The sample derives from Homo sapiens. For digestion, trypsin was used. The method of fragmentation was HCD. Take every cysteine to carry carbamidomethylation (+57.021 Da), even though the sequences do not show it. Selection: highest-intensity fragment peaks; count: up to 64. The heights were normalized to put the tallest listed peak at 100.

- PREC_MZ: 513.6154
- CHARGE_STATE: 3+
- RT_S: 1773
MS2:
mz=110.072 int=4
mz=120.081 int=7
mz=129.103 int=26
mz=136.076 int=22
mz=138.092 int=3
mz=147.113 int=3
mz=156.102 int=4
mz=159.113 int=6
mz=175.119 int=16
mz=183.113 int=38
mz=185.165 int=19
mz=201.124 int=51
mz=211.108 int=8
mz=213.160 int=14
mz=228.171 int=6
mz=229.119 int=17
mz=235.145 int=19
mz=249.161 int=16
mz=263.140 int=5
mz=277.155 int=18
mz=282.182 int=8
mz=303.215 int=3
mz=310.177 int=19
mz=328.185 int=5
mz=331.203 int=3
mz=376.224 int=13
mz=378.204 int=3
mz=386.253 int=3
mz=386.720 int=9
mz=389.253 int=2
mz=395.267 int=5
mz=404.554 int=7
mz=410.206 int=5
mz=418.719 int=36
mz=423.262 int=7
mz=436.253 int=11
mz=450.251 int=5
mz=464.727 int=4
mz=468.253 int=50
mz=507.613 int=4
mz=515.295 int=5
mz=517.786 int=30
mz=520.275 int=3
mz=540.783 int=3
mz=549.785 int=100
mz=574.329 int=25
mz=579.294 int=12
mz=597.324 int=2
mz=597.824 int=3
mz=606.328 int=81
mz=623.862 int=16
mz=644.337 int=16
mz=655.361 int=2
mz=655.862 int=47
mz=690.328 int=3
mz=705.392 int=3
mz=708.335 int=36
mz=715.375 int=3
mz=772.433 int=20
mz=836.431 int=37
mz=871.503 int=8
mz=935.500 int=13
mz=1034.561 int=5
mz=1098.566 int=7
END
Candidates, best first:
#1 EVVLYVKEEM[Oxidation]KR (99%)
Formula: C68H115N17O21S
Precursor mass error: +4.5 ppm
Bonds covered: 11 of 11
Residues the ladder does not order: none
Explained peaks: y(1)+ (175.119); y(2)+ (303.215); y(3)+ (450.251); y(4)+ (579.294); y(5)+ (708.335); y(6)+ (836.431); y(6)++ (418.719); y(7)+ (935.500); y(7)++ (468.253); y(8)+ (1098.566); y(8)++ (549.785); y(9)++ (606.328); y(9)+++ (404.554); y(10)++ (655.862); y(11)++ (705.392); b(2)+ (229.119); b(3)+ (328.185); y(3)-CH4SO+ (386.253); y(4)-CH4SO+ (515.295); y(5)-CH4SO+ (644.337); y(5)-H2O+ (690.328); y(6)-CH4SO+ (772.433); y(6)-CH4SO++ (386.720); y(6)-NH3++ (410.206); y(7)-CH4SO+ (871.503); y(7)-CH4SO++ (436.253); y(8)-CH4SO+ (1034.561); y(8)-CH4SO++ (517.786); y(8)-H2O++ (540.783); y(9)-CH4SO++ (574.329); y(9)-H2O++ (597.324); y(10)-CH4SO++ (623.862); b(2)-H2O+ (211.108); b(3)-H2O+ (310.177); b(4)-H2O+ (423.262); a(2)+ (201.124); p-H2O+++ (507.613); internal VL-CO (185.165); internal VL (213.160); internal VK (228.171); internal YV-CO (235.145); internal LY-CO (249.161); internal YV (263.140); internal LY (277.155); internal VLY (376.224); internal YVKE (520.275); Imm-Y (136.076); y(9)-H2O++ isotope (597.824)